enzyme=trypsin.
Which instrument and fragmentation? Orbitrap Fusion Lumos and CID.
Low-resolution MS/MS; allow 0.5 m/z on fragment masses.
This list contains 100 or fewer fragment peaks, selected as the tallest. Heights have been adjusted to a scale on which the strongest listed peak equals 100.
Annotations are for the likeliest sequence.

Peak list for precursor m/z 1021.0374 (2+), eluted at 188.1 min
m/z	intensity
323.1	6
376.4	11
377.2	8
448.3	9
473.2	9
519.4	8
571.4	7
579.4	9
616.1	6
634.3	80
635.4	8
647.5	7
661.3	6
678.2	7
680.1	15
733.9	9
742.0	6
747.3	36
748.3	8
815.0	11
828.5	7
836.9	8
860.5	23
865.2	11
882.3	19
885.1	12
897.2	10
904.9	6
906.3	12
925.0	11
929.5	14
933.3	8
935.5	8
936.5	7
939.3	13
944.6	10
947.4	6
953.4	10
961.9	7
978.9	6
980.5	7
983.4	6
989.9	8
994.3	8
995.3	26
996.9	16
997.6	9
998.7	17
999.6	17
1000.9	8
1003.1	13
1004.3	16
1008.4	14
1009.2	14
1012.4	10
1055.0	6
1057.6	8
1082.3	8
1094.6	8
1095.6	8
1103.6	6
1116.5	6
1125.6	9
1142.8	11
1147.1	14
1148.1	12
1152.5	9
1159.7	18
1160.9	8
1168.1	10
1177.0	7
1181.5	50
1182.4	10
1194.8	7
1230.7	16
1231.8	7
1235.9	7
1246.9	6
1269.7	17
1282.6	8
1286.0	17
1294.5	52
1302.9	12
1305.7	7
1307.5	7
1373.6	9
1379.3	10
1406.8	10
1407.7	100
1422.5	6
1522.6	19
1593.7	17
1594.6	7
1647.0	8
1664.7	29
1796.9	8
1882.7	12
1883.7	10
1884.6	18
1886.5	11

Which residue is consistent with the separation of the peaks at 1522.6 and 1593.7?
The peaks are 71.1 apart, matching alanine (A) with residue mass 71.0.

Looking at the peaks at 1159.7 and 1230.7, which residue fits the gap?
A residue mass of 71.0, that of alanine (A), matches the observed gap of 71.0.

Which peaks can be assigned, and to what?
y6 at 680.1, y8 +AM at 882.3, y9 +L at 995.3, y11 +SV at 1181.5, y12 +I at 1294.5, y13 +I at 1407.7, y14 +D at 1522.6, y15 +A at 1593.7, y16 +A at 1664.7, b2 +[TMT6plex]-FA at 448.3, b3 +A at 519.4, b4 +D at 634.3, b5 +I at 747.3, b6 +I at 860.5, b7 +S at 947.4, b9 +VL at 1159.7, b10 +A at 1230.7, y8-NH3 at 865.2, b7-H2O at 929.5, b4 iso1 at 635.4, b5 iso1 at 748.3, b9 iso1 at 1160.9, y11 iso1 at 1182.4, b10 iso1 at 1231.8, y15 iso1 at 1594.6

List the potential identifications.
[TMT6plex]-FAADIISVLAMTMSGER
Match probability: 99%
Also possible: none found

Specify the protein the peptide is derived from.
26S proteasome non-ATPase regulatory subunit 2 (PSMD2, Q13200), residues 121 to 137.

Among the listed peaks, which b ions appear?
b2, b3, b4, b5, b6, b7, b9 and b10.